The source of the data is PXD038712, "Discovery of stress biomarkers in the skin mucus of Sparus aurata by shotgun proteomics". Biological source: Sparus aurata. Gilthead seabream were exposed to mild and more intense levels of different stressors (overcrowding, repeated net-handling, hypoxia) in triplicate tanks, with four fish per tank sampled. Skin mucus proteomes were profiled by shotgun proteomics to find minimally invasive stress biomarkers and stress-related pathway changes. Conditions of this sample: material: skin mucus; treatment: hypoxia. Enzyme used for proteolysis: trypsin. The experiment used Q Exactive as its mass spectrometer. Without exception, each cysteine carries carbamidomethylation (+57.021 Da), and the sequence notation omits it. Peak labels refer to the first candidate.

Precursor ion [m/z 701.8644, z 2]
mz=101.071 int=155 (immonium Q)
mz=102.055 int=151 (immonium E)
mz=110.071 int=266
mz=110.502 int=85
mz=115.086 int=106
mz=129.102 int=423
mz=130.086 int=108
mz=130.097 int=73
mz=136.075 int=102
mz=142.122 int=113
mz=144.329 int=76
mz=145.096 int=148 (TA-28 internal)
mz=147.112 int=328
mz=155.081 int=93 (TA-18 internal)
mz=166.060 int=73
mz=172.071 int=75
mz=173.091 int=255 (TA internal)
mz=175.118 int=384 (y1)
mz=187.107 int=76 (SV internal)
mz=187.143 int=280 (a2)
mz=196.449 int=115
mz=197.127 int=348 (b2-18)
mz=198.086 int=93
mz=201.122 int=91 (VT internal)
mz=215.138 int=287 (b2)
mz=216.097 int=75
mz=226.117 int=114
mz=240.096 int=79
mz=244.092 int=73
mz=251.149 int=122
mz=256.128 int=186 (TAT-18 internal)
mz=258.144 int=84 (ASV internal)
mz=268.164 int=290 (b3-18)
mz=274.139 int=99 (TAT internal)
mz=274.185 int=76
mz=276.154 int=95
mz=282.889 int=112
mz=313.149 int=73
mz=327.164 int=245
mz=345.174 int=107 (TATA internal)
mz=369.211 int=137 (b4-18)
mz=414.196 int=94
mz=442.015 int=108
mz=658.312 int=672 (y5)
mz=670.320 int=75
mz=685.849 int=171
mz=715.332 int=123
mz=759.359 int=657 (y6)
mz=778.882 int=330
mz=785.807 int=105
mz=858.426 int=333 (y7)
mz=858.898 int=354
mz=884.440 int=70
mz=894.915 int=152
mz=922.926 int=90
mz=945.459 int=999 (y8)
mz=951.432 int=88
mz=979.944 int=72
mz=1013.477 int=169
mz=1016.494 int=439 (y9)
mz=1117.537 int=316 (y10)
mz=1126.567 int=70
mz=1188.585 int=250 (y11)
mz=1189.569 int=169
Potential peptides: {"ITATASVTPEQER": "99%"}
Formula: C58H99N17O23
Matched intensity: 56%
Protein match: non-specific serine/threonine protein kinase (SLK, A0A671WEK7)
Organism: Sparus aurata
Precursor neutral mass: 1401.714 Da
Residues whose order the peaks leave open: I1-T2, P9-E12